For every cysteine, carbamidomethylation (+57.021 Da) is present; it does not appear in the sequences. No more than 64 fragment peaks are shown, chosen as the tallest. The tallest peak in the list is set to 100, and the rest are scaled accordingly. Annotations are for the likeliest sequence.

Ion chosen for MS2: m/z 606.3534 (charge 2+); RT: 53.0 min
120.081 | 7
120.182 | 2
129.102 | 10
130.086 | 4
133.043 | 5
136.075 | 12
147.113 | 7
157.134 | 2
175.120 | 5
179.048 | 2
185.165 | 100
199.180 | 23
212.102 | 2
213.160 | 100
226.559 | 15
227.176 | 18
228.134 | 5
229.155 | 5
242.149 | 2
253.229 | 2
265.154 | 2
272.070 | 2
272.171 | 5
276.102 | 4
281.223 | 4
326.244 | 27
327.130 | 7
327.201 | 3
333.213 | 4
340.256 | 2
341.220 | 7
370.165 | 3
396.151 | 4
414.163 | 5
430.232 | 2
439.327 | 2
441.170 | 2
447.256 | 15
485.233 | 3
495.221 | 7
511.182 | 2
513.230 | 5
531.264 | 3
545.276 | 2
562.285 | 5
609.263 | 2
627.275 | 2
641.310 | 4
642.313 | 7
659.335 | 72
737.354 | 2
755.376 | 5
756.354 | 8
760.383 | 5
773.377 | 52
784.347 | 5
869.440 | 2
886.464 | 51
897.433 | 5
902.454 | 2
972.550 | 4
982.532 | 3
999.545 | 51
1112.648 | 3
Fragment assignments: 147.11 y1 +K, 333.21 y3 +SV, 447.26 y4 +N, 562.29 y5 +D, 659.34 y6 +P, 773.38 y7 +N, 886.46 y8 +L, 999.55 y9 +I, 213.16 b2 +VI, 326.24 b3 +I, 439.33 b4 +L, 129.10 y1-18, 130.09 y1-17, 229.16 y2-17, 430.23 y4-17, 642.31 y6-17, 756.35 y7-17, 869.44 y8-17, 185.17 a2, 199.18 int(II-28), 212.10 int(NP), 227.18 int(II), 228.13 int(LN), 327.13 int(NPD), 341.22 int(ILN), 414.16 int(PDNS), 441.17 int(NPDN), 513.23 int(PDNSV)
Potential peptides: {"VIILNPDNSVK": 0.99}
Modified residues: none
Formula: C54H94N14O17
Precursor mass error: +0.1 ppm
Cleavages seen: 8 of 10
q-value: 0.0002
Species: Fervidobacterium changbaicum

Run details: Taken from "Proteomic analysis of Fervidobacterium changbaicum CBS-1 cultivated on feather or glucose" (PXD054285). Species of origin: Fervidobacterium changbaicum. Recorded for this sample: strain: CBS-1; genome: CP026721. Proteins were cut into peptides with trypsin. Measurements were performed with Orbitrap Exploris 480 as the instrument.